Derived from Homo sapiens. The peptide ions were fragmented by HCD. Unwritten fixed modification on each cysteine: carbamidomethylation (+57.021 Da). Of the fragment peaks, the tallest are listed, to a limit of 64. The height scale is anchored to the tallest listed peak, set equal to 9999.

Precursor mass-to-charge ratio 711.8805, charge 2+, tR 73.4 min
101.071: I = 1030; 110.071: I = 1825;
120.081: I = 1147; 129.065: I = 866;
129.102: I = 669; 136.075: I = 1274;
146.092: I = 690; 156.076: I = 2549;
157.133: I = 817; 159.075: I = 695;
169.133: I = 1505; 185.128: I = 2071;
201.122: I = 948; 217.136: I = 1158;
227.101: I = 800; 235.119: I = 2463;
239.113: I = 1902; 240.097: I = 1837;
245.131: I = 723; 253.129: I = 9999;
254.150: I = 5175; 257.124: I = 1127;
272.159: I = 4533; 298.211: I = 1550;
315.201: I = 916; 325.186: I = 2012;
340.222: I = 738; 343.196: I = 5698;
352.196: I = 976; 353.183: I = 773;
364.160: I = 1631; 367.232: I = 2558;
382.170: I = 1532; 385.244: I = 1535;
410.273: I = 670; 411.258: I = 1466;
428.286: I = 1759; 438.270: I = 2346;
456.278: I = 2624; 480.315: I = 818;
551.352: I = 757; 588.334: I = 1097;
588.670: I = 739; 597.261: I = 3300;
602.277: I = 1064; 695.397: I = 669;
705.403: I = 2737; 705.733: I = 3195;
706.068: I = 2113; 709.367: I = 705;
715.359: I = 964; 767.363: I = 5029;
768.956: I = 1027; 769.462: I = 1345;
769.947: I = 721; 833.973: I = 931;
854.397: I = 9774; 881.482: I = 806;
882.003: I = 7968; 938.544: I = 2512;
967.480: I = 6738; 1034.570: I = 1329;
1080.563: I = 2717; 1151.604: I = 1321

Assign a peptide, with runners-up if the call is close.
ASLALLSGLSQEPH - 0.99

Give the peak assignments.
immonium Q 101.07; immonium H 110.07; y1 156.08; internal-LA-28 157.13; b2 159.08; internal-LA 185.13; internal-SL 201.12; internal-EP 227.10; y2-18 235.12; y2 253.13; b3-18 254.15; b3 272.16; internal-LAL 298.21; a4 315.20; b4-18 325.19; b4 343.20; y3-18 364.16; y3 382.17; internal-SLAL 385.24; a5 428.29; b5-18 438.27; b5 456.28; b6-18 551.35; y5 597.26; y7 767.36; y8 854.40; y9 967.48; y10 1080.56; y11 1151.60

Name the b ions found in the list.
b2, b3, b4 and b5.

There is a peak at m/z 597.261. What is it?
The signal at m/z 597.261 is annotated y5: the last 5 residues (SQEPH), charge 1+.